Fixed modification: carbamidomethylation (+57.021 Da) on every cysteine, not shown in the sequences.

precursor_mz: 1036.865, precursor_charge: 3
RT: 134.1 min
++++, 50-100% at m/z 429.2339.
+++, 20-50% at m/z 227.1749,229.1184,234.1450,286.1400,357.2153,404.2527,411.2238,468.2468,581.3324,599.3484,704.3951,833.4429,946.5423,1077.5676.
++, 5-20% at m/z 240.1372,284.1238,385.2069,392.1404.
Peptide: SIIDIGVPADSDLEQVEHIMLETAQGLSK
Probability correct: 90%
Modifications: none | Chemical formula: C134H222N34O48S | Cleavages seen: 8 of 28 | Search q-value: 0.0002 | Residues the ladder does not order: S1-D4, I5-G6, V7-I19, T23-Q25, G26-L27, S28-K29
Peak assignments:
- 429.2339: b4
- 229.1184: int. ID
- 404.2527: y4
- 704.3951: y7
- 833.4429: y8
- 411.2238: b4-18
- 286.1400: int. DIG
- 234.1450: y2
- 581.3324: b6-18
- 1077.5676: y10
- 599.3484: b6
- 227.1749: int. II
- 946.5423: y9
- 284.1238: int. PAD

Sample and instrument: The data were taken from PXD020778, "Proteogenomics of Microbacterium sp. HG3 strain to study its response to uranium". The specimen is from Microbacterium sp. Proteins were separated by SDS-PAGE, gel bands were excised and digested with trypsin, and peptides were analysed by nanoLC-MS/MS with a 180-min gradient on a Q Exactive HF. Experimental condition: strain: HG3. The enzyme used for digestion was trypsin. Instrument: Q Exactive HF.